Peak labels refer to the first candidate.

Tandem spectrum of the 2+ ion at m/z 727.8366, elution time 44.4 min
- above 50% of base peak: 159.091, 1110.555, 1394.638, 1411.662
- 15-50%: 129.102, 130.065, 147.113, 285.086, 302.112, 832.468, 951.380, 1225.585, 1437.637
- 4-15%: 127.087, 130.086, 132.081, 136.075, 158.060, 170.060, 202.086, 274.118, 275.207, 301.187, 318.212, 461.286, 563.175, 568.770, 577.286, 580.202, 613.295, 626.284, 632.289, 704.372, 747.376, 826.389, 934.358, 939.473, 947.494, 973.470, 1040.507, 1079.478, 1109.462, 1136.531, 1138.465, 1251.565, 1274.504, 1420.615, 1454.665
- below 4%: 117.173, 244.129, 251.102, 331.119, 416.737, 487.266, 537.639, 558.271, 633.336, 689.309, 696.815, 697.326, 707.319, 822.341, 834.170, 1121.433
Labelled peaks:
129.102  y1-H2O
130.086  y1-NH3
136.075  immonium Y
147.113  y1
159.091  immonium W
274.118  a2
301.187  y2-NH3
302.112  b2
318.212  y2
487.266  y3-NH3
568.770  y8-NH3++
577.286  y8++
580.202  b4
626.284  y9-NH3++
633.336  y4
747.376  y5
822.341  b6
934.358  b7-NH3
951.380  b7
973.470  y7-NH3
1136.531  y8-NH3
1251.565  y9-NH3
1454.665  prec
Possible sequences:
#1 WDYDKNEWK(+43.01)K (90%)
Calculated monoisotopic mass: 1453.6626 Da
Intensity explained: 38%
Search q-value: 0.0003
Species: Mus musculus
Measured neutral mass: 1453.659 Da
Order taken from the database: W1-D2, Y3-D4

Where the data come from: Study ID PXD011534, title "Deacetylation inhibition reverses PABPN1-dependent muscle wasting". Derived from Mus musculus. Sample details: genotype: PABPN1 knockdown (shRNA); extract: acetyl-lysine peptide enrichment. Peptides were generated by digestion with trypsin. Instrument of acquisition: Q Exactive.